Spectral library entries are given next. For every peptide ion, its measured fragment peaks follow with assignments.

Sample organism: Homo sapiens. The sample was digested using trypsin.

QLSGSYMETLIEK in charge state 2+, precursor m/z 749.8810
1480.739:100
1257.603:50 y11
863.458:31 y7
732.414:23 y6
1097.559:17
1092.502:13 b10-H2O
1112.535:12
619.274:12 b6-NH3
1027.513:12 y8 M+1
1462.724:11
1170.575:11 y10
312.156:10 b3-NH3
1170.584:10
529.273:10
1026.512:9 y8
438.203:9
555.289:8
1498.749:8 parent
828.488:8
604.320:8
603.372:8 y5
456.203:8
851.367:7
455.218:7
950.486:7
1197.646:7
919.475:7
284.140:6
537.752:6
551.271:6
1496.761:6
802.430:6
1030.520:6
1095.536:6 y9-H2O
1169.612:6
702.381:6
521.256:6
577.279:5 y10-NH3²⁺
613.310:5
649.319:5
979.416:5 b9-H2O
1239.594:5 y11-H2O
1334.655:5
931.400:5
536.744:5
258.147:5 y2-H2O
1223.604:5 b11
507.263:5
196.143:5
725.316:4
389.241:4 y3
1467.647:4
413.213:4
1004.528:4
359.179:4
698.318:4
670.291:4
852.453:4
900.523:4
982.462:4
1370.705:4 y12
331.204:4
740.383:4
560.230:4
Conf.: 99%

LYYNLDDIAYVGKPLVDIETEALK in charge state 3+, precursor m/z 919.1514
2479.294:100 y22
2089.104:44 y19
2316.231:33 y21
2642.353:16 y23
277.153:12 b2
249.157:12 a2
1227.683:11 y11
1745.950:10 y16
2737.404:9
2404.314:8
1227.691:8
440.220:8 b3
555.314:7
554.256:7 b4
2759.459:7
667.343:7 b5
705.904:6
1095.594:5
1412.793:5 y13
1101.592:4 y20²⁺
1102.616:4
1512.865:4
873.493:4 y16²⁺
2461.254:4 y22-H2O
2644.364:4
573.319:4
1259.701:3
504.278:3
1244.589:3 b10
538.233:3
915.507:3
650.318:3 b5-NH3
837.969:3 y15²⁺
1152.146:3
678.400:3 y12²⁺
690.359:3 y6
672.383:3
1203.676:2
831.432:2
1233.657:2
639.351:2 a5
654.383:2
442.233:2
989.057:2
1326.650:2 b11-NH3
1047.555:2
990.391:2
876.117:2
756.433:2 y14²⁺
987.552:2 y18²⁺
460.235:2
1031.530:2
460.272:2 y4
1240.106:2 b22-NH3²⁺
988.036:2
884.771:2
1343.678:2 b11
839.436:2
1035.571:2
341.182:2
1067.494:1
985.967:1
439.723:1
865.931:1
Conf.: 99%